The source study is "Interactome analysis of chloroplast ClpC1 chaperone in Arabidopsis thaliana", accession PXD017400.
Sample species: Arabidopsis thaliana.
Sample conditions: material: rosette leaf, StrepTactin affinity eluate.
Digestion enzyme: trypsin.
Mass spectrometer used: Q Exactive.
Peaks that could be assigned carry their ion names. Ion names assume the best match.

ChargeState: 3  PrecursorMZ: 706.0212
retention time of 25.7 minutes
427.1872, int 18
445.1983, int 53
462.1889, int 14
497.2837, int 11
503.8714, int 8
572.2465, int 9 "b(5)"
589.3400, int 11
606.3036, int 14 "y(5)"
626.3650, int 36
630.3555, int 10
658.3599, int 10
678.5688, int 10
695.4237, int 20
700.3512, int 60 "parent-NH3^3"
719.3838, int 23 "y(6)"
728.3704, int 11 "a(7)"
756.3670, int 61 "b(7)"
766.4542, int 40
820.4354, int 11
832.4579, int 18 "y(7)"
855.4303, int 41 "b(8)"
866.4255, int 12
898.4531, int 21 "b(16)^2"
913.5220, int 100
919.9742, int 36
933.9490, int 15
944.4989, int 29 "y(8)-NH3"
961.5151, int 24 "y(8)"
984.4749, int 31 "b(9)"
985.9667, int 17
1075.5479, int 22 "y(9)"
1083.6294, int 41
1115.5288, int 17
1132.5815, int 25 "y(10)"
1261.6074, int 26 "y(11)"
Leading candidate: NEGRDLAVEGNEIIREACK, very high
Formula: C86H146N28O32S
Calculated monoisotopic mass: 2115.0379 Da
Matched intensity: 46%
Cleavages seen: 10 of 18
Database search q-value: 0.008
From protein: Ribulose bisphosphate carboxylase large chain (rbcL, O03042)
Residues whose order the peaks leave open: N1-D5, L6-A7, R15-E16, A17-K19